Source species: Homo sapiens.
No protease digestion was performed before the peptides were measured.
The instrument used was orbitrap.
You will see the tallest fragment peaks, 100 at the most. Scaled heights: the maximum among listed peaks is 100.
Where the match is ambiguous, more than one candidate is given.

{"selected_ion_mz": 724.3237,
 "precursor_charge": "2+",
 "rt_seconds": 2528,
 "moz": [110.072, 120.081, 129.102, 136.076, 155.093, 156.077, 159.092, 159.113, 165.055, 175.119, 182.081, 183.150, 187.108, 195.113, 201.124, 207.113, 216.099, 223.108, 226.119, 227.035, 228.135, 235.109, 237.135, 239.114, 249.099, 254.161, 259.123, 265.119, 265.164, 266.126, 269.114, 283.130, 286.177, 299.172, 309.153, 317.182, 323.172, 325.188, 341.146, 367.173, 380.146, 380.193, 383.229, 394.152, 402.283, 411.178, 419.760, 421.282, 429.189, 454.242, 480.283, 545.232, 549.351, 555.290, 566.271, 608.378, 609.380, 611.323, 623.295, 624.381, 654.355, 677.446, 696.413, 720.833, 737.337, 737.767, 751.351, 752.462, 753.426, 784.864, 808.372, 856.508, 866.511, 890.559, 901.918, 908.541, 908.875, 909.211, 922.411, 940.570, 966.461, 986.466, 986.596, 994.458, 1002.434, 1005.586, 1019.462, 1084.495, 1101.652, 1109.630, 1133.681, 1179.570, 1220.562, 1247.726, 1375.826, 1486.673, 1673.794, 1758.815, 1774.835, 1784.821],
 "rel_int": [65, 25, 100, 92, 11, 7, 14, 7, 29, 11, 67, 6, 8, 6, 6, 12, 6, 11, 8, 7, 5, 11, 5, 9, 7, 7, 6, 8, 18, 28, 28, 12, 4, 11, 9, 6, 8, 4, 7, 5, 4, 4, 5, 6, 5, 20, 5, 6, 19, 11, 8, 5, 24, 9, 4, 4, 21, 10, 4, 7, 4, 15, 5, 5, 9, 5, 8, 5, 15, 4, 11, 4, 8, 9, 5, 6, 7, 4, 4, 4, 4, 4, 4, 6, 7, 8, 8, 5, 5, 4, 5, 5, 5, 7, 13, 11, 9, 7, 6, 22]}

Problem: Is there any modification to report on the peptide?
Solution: Nope.

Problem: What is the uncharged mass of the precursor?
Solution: Applying (m/z − 1.00728) × 2 yields 1446.633 Da.

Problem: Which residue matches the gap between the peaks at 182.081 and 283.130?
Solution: The gap amounts to 101.049; the matching residue is threonine (T) at residue mass 101.048.

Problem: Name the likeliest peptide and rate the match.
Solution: {"HQYPPQGWGNTY": 0.99}

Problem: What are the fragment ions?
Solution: 136.076 Y immonium, 182.081 y1, 110.072 H immonium, 266.126 b2, 411.178 b3-18, 429.189 b3, 159.092 W immonium, 283.130 y2, 808.372 b7, 751.351 b6, 1019.462 y9, 323.172 int(PPQ), 265.119 y2-18, 249.099 b2-17, 1002.434 y9-17, 994.458 b8, 367.173 b6-18(2+), 566.271 int(PPQGW), 966.461 a8, 623.295 b5, 380.193 int(PPQG), 922.411 y8, 380.146 y3-17

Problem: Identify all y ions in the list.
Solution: y1, y2, y8 and y9.